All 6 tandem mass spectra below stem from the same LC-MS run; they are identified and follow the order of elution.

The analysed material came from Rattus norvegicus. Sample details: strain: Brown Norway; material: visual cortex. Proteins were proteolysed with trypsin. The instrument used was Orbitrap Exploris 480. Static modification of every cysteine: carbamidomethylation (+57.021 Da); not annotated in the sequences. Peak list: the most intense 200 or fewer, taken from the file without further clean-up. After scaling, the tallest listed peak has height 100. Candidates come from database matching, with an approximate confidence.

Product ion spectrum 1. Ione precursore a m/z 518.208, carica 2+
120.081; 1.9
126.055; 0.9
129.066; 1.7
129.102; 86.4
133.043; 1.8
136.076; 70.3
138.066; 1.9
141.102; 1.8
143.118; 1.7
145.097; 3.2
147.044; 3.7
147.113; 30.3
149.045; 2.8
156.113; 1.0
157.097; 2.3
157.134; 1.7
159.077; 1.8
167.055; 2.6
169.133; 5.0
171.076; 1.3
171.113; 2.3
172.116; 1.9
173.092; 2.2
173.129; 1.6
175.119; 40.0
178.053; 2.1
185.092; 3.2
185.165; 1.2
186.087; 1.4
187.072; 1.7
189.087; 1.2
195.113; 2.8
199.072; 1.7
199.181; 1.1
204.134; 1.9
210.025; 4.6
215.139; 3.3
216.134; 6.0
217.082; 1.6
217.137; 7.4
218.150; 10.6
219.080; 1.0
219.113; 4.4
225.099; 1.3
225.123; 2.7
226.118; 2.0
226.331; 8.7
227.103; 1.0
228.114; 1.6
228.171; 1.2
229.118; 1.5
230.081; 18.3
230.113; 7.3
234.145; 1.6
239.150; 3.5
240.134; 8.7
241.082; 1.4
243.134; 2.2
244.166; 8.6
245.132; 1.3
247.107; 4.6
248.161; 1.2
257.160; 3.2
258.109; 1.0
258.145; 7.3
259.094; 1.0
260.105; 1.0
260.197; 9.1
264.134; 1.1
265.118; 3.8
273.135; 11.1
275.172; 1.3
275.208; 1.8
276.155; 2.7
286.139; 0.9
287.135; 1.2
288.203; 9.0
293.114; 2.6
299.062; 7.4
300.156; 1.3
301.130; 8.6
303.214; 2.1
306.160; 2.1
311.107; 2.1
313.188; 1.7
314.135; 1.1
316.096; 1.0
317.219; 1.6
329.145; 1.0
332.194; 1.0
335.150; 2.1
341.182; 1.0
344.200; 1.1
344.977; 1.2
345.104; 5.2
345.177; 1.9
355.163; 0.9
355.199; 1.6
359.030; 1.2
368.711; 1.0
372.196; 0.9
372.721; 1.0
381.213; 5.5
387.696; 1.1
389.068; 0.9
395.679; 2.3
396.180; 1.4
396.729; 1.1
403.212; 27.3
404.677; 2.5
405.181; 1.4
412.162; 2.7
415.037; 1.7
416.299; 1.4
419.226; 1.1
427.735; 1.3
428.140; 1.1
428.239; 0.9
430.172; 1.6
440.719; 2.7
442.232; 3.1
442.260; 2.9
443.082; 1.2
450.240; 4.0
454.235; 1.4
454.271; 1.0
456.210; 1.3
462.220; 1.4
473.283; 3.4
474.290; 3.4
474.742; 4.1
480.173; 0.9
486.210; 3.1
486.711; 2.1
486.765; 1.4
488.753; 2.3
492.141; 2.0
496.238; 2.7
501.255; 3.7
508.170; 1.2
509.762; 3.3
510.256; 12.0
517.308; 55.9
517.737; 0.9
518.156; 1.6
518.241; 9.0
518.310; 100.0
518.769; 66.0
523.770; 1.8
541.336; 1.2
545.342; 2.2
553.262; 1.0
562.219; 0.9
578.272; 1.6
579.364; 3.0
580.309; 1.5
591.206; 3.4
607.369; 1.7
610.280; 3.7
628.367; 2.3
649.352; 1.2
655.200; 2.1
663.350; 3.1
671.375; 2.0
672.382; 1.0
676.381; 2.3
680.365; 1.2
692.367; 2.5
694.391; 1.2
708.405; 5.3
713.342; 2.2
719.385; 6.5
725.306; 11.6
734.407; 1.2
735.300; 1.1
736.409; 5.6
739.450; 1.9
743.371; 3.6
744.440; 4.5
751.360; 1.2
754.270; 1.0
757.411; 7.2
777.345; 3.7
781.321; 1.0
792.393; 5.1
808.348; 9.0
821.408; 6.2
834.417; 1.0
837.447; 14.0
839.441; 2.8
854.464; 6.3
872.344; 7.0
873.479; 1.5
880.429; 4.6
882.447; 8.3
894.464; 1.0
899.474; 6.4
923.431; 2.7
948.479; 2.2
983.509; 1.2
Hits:
1) YM(ox)DNDYAK (prob. 99%)
Chemical formula: C44H62N10O17S; Share of listed intensity explained: 25%; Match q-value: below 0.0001; Protein: Gamma-soluble NSF attachment protein (Napg, A6IXL2); Residues: 261-268
Matched peaks: y1-H2O 129.102; immonium Y 136.076; y1 147.113; y6 725.306; y2 218.150; y7-CH4SO 808.348; y7 872.344; y3 381.213; internal DND 345.104; b2-CH4SO 247.107; y5 610.280; b5-CH4SO 591.206; precursor-CH4SO^2 486.210; y4 496.238; b5 655.200; b2 311.107; precursor-CH4SO^2 iso1 486.711; internal M(ox)DND 492.141; internal DNDY 508.170; b6-CH4SO 754.270
Likely also present: KQPSKEPSEVPTPK (3+, m/z 517.95): y2 244.166; b2 257.160; y5 541.336; y7 757.411; y8 854.464; y9 983.509

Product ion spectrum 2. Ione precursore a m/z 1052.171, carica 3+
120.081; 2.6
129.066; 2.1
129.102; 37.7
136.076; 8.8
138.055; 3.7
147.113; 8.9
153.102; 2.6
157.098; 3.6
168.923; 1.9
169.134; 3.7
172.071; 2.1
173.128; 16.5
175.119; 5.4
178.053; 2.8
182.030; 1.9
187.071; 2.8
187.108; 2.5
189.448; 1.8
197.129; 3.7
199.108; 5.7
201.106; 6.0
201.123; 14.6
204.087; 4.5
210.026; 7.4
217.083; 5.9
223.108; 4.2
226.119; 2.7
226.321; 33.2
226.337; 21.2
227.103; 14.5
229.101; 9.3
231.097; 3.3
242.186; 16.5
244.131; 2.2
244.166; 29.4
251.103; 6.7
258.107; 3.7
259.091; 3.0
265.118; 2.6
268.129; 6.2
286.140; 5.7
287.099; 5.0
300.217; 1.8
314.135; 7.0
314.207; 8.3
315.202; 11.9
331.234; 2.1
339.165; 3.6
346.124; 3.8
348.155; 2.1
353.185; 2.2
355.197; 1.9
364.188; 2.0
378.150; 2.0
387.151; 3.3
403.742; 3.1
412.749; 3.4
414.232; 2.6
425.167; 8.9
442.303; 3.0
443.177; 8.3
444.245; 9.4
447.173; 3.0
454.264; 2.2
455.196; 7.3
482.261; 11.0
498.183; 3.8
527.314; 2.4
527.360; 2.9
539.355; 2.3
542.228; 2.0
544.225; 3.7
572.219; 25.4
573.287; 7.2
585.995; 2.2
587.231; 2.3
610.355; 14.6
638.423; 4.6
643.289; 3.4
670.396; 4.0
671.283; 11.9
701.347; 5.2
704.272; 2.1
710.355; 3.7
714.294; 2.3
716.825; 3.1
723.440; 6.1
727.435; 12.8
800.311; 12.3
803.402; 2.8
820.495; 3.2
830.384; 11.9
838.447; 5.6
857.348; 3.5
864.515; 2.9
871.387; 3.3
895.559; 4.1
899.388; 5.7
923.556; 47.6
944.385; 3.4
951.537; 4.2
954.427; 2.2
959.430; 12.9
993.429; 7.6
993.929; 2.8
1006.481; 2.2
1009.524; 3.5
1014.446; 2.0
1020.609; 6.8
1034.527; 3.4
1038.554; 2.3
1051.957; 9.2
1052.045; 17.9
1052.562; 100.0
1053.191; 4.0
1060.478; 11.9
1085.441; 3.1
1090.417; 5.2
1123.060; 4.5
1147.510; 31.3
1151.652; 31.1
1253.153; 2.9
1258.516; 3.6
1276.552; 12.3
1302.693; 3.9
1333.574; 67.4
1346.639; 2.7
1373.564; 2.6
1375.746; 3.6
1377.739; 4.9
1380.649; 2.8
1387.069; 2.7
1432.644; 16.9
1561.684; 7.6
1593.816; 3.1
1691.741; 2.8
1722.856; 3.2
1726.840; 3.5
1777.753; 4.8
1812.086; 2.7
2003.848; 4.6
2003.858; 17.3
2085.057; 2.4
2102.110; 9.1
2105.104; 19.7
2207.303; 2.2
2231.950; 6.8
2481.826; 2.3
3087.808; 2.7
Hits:
1) SILKPSTPVPMPESEEVGESTEEQEEAPK (prob. 99%)
Chemical formula: C134H216N32O53S; Share of listed intensity explained: 57%; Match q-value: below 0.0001
Matched peaks: y12 1333.574; b9 923.556; y1-H2O 129.102; y10 1147.510; b11 1151.652; y2 244.166; internal PESEE 572.219; y18 2003.858; y13 1432.644; internal LK 242.186; a2 173.128; b2 201.123; internal PE 227.103; y8 959.430; b7 727.435; y11 1276.552; internal PESEEV 671.283; y7 830.384; y9 1060.478; y3 315.202; internal PSTPV 482.261; y4 444.245; internal PM 229.101; y1 147.113; b3 314.207; internal PESE 443.177; y14 1561.684; y18-H2O^2 993.429; internal PMPE 455.196; y5 573.287; internal PES 314.135; b10 1020.609; y20 2231.950; internal PST-H2O 268.129; internal PM-CO 201.106; internal ES 217.083; internal PST 286.140; internal TP 199.108; y6 701.347; b13 1377.739; y16 1777.753; a9 895.559; internal ESE 346.124; internal PV-CO 169.134; internal PV 197.129; internal EQ 258.107; internal VG 157.098; b8^2 412.749; internal TE 231.097; internal EEQ 387.151; b16 1722.856; b15 1593.816; b8-H2O^2 403.742; y13^2 716.825; internal ESTE 447.173; b4 442.303; internal EE 259.091; y18-H2O^2 iso1 993.929; internal GE 187.071; internal KPST 414.232; b5 539.355; internal PMPES 542.228

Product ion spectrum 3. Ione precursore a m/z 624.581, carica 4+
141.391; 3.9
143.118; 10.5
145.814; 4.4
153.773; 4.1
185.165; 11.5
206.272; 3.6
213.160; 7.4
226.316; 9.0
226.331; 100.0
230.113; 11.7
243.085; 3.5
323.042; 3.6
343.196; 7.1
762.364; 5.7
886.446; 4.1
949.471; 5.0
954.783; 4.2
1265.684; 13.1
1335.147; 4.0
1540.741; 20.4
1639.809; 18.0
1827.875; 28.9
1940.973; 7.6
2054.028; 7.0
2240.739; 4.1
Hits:
1) VLTQLLGMVCDVRPQVHPNYR (prob. 90%)
Chemical formula: C109H179N33O30S2; Share of listed intensity explained: 42%; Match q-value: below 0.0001
Matched peaks: y15 1827.875; y12 1540.741; y13 1639.809; y10 1265.684; a2 185.165; y16 1940.973; b2 213.160; internal LTQ 343.196; y17 2054.028; y12-NH3^2 762.364

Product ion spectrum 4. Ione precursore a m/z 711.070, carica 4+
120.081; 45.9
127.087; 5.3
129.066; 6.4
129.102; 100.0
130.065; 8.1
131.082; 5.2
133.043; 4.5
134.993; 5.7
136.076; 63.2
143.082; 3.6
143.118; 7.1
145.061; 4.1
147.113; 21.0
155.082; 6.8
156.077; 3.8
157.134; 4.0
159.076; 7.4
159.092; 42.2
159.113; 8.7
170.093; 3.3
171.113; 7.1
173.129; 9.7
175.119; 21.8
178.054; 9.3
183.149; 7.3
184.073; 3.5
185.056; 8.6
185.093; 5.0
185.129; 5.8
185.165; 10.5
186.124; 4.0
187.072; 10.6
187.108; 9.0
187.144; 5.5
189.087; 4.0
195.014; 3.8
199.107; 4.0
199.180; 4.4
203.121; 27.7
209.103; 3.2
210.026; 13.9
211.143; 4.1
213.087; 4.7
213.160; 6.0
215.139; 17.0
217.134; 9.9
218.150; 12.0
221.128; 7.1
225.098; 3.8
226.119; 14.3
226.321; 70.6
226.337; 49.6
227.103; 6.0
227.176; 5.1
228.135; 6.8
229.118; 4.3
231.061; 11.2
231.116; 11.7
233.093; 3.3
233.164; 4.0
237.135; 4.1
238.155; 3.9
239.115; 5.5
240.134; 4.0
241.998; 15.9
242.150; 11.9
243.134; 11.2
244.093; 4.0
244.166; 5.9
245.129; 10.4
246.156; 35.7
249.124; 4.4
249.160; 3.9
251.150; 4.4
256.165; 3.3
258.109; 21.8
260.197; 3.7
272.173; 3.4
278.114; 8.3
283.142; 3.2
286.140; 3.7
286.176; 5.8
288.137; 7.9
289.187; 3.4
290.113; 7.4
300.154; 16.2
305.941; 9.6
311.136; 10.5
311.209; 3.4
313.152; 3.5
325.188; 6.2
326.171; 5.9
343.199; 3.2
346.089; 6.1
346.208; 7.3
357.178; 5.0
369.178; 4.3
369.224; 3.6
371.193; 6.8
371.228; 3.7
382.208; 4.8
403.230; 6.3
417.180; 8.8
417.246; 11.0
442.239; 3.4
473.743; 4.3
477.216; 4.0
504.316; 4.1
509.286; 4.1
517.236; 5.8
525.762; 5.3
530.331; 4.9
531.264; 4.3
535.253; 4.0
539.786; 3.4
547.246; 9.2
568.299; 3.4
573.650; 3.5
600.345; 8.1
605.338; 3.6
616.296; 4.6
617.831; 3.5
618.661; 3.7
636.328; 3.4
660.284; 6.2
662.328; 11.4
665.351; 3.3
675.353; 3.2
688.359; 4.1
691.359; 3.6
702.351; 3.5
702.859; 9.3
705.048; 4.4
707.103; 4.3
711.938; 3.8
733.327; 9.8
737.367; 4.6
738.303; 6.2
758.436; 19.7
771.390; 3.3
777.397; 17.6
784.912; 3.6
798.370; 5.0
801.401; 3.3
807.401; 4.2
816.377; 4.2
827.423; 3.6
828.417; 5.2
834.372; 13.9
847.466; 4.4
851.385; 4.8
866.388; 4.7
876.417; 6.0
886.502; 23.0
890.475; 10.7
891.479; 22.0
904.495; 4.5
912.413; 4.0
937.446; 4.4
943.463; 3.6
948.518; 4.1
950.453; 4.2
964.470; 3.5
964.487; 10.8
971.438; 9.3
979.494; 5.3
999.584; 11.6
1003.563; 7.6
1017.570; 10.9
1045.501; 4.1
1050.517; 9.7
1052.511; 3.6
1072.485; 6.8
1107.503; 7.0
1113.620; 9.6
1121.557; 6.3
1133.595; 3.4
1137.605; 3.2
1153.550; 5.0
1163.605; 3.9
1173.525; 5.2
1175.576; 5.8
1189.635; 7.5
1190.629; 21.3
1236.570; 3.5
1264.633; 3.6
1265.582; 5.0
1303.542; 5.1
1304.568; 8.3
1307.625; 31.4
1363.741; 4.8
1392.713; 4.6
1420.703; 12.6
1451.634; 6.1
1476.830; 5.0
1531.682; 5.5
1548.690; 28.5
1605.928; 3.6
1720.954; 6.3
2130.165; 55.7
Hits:
1) DDDSKVGFDKWPFMTTHTWGEDAR (prob. 99%)
Chemical formula: C126H177N33O41S; Share of listed intensity explained: 15%; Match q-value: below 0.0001; Protein: Neuroendocrine convertase 2 (Pcsk2, P28841); Residues: 541-564
Matched peaks: immonium F 120.081; immonium W 159.092; y2 246.156; y13 1548.690; y1 175.119; y7 834.372; b2 231.061; y6 733.327; y8 971.438; y5 547.246; y11 1304.568; b10 1107.503; y9 1072.485; b6 660.284; b3 346.089; y12 1451.634; y10 1173.525; y8-H2O^2 477.216
Likely also present: GSYNLQDLLAQAK (2+, m/z 710.88): b2 145.061; y1 147.113; y2 218.150; y3 346.208; y4 417.246; y5 530.331; b5 535.253; y7 758.436; y8 886.502; y9 999.584; y10 1113.620

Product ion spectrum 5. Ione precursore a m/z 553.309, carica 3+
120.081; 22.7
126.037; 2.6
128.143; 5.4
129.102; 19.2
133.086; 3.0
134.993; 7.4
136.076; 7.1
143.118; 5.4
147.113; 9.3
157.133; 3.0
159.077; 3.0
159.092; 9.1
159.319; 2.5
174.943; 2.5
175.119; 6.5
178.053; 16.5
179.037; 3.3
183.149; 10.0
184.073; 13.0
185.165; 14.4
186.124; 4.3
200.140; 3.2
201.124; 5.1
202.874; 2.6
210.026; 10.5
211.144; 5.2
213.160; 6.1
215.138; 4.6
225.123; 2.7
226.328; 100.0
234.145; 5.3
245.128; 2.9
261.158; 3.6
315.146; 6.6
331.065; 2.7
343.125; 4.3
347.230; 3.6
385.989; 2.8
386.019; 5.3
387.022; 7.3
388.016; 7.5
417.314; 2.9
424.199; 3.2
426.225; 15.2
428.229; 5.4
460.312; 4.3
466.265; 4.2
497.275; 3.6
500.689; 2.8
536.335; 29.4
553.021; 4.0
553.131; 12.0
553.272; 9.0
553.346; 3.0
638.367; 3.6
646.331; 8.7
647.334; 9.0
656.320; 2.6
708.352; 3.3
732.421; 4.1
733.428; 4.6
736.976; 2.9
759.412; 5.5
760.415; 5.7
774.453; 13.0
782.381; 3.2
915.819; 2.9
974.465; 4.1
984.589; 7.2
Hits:
1) LVDSSATPIWQLISK (prob. 90%)
Chemical formula: C76H124N18O23; Share of listed intensity explained: 17%; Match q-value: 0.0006; Protein: Ubiquitin-like protein 4A (Ubl4a, B2GV38); Residues: 87-101
Matched peaks: y1-H2O 129.102; a2 185.165; y6 774.453; y1 147.113; immonium W 159.092; y8 984.589; b2 213.160; y2 234.145; y4 460.312; y3 347.230; b7-H2O 656.320

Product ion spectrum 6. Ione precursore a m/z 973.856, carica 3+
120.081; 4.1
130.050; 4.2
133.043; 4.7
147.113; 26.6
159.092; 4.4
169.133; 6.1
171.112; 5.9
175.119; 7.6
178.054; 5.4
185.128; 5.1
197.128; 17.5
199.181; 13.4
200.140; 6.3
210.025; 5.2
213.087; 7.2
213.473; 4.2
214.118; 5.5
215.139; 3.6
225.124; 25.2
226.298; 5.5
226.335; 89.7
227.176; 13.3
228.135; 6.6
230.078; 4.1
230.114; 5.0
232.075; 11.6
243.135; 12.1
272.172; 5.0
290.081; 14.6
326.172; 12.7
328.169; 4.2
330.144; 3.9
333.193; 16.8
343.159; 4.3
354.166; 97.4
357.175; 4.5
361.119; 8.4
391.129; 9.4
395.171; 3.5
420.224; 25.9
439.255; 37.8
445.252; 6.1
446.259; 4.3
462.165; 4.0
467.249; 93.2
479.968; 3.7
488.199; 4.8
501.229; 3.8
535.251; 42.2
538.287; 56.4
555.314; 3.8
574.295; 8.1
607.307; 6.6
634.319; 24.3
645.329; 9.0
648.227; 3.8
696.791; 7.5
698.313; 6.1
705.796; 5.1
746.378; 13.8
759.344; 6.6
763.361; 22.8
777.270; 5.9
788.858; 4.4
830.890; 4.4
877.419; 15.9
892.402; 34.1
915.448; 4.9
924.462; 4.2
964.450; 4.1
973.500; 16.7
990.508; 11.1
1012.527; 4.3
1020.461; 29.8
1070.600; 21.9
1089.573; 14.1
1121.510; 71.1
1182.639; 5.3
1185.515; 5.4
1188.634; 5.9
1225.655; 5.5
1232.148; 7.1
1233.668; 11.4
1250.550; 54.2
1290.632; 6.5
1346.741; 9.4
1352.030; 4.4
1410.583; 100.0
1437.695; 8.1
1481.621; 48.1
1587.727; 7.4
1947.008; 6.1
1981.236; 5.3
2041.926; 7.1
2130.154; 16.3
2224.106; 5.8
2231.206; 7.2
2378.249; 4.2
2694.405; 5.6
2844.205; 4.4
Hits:
1) ILETTMTPTGIDTAKLYPILMSSGLPR (prob. 90%)
Chemical formula: C130H219N31O40S2; Share of listed intensity explained: 11%; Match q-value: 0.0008; Protein: Synergin gamma (Synrg, Q9JKC9); Residues: 404-430
Matched peaks: b4-H2O 439.255; y10 1070.600; y20 2130.154; a2 199.181; b2 227.176; y11 1233.668; y12 1346.741; y1 175.119; y21 2231.206; y23^2 1232.148; b18 1947.008; y2 272.172